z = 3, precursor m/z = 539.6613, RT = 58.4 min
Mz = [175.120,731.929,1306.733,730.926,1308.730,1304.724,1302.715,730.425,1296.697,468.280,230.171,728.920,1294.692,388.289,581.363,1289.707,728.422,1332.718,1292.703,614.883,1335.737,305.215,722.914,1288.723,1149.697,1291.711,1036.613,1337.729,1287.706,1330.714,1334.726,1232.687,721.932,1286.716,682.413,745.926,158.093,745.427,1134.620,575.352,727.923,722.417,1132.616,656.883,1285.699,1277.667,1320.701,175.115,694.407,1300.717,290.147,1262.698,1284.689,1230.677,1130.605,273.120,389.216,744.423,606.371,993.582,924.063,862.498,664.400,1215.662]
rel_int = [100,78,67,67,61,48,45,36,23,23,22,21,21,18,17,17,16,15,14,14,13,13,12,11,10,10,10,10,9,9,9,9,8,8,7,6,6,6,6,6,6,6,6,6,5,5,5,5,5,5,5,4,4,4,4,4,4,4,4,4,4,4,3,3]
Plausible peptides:
1. [TMTpro]-YLTNK[TMTpro]VDR: 99%
PTMs: a TMTpro tag on the N-terminus and a TMTpro tag on K5 | Calculated mass: 1615.9543 Da | Precursor error: +4.8 ppm | Backbone bonds with an ion: 6 of 7 | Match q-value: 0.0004 | Source protein: Phosphoribosylformylglycinamidine synthase (Pfas, Q5SUR0) | Species: Mus musculus | Neutral mass: 1615.962 Da | Residues whose order the peaks leave open: N4-K5
Explained peaks:
158.093,y1-NH3
175.120,y1
273.120,y2-NH3
290.147,y2
305.215,intact tag
389.216,y3
468.280,b1
575.352,y7 2+
581.363,b2
606.371,b5-NH3 2+
614.883,b5 2+
664.400,b3-H2O
682.413,b3
721.932,b7 2+
1036.613,y6
1149.697,y7

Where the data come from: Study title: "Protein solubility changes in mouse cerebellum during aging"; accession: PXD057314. Organism of origin: Mus musculus. Experimental condition: run type: fraction series; material: cerebellum; fraction: 20. Enzyme used for proteolysis: trypsin. Fragment spectra were generated by HCD and measured on Orbitrap Exploris 480.